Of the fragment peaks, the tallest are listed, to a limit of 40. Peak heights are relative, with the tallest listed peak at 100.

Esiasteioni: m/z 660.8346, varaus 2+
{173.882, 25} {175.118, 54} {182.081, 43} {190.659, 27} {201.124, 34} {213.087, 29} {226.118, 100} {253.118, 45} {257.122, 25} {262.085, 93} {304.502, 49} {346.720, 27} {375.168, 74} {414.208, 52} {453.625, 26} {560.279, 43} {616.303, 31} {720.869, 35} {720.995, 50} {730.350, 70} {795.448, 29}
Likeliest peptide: NM[Oxidation]LLQNPQLAY, probability 99%
Modifications: oxidation on M2 | Mass error: +0.2 ppm | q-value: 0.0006 | Neutral mass: 1319.655 Da | Termini: one end was not made by the enzyme | Order not fixed by the main ion series: N1-M2, L4-Q5, P7-L9
Fragment matches:
{173.882, 25} [n/a] {175.118, 54} [n/a] {182.081, 43} [y1] {190.659, 27} [n/a] {201.124, 34} [n/a] {213.087, 29} [n/a] {226.118, 100} [n/a] {253.118, 45} [y2] {257.122, 25} [n/a] {262.085, 93} [b2] {304.502, 49} [n/a] {346.720, 27} [n/a] {375.168, 74} [b3] {414.208, 52} [n/a] {453.625, 26} [n/a] {560.279, 43} [n/a] {616.303, 31} [b5] {720.869, 35} [n/a] {720.995, 50} [n/a] {730.350, 70} [b6] {795.448, 29} [n/a]

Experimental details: The sample was sourced from Homo sapiens. Experimental condition: material: cells; extract: streptavidin pull-down of biotinylated proteins. Enzyme: trypsin. What were the spectra measured on? Q Exactive HF. The peak lists were processed by MaxQuant, which moves fragments of known charge to their 1+ m/z.